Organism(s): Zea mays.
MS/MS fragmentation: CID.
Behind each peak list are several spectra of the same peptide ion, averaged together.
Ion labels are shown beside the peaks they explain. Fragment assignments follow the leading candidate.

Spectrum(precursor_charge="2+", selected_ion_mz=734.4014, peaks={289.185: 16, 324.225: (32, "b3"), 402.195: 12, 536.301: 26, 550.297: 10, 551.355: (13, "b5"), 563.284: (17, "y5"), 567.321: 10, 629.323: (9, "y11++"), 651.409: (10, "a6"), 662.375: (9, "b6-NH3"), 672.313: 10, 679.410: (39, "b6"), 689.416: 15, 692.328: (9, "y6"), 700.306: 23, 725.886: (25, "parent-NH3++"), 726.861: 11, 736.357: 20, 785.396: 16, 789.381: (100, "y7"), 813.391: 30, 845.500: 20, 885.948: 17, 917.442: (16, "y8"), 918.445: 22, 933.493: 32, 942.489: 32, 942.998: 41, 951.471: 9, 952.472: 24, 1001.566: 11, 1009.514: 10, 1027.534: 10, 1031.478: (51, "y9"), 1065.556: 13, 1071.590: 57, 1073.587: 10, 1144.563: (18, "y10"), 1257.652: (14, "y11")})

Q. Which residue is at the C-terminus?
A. Arginine, symbol R.

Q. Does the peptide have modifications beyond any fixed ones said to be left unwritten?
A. No, there is none to report.

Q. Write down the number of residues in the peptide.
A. It contains 13 residues.

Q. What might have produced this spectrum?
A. PLIINQPEGPSFR
P(correct): 0.99
Runners-up: none in contention

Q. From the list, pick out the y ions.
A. y5, y6, y7, y8, y9, y10 and y11.